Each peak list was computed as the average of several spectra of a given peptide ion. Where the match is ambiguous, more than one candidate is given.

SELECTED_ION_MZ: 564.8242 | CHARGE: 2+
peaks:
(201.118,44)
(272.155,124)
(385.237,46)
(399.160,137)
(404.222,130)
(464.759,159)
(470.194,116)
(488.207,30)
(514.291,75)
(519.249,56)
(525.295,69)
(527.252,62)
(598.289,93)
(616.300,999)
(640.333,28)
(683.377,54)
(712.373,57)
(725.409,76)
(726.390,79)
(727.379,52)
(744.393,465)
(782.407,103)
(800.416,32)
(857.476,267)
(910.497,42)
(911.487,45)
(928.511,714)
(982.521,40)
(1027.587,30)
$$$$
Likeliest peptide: TVALKPDWAK
Confidence in the match: 99%
Modified residues: none; Monoisotopic mass: 1127.6339 Da; Bond coverage: 9 of 9
Peak annotations: 201.12 (b2), 272.16 (b3), 385.24 (b4), 399.16 (PDW internal), 404.22 (y3), 464.76 (y8(2+)), 470.19 (PDWA internal), 514.29 (y9(2+)), 519.25 (y4), 527.25 (KPDW internal), 598.29 (y5-18), 616.30 (y5), 725.41 (b7), 726.39 (y6-18), 744.39 (y6), 857.48 (y7), 910.50 (y8-18), 911.49 (b8), 928.51 (y8), 982.52 (b9), 1027.59 (y9)

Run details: The sample is from Zea mays. Fragmentation type: CID.